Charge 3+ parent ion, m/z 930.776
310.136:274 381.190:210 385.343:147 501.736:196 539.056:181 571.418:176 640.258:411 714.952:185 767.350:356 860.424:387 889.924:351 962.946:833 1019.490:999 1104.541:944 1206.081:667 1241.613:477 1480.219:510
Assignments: y16²⁺ at 962.95, y17²⁺ +L at 1019.49, y19²⁺ +GL at 1104.54, b7 at 640.26
Possible sequences:
* (pyro)-QTPASDGLLFTELDRPNGQPC(cam)FDTK - 90%
PTMs: cyclisation to pyroglutamate on the N-terminus and carbamidomethylation on C21; Formula: C121H184N32O42S; Calculated monoisotopic mass: 2789.2967 Da; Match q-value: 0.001; Measured neutral mass: 2789.306 Da; Stretches of unproven order: Q1-D6, F10-K25

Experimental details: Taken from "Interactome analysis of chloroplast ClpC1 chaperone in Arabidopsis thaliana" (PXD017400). Sample origin: Arabidopsis thaliana. For digestion, trypsin was used. The instrument was Q Exactive.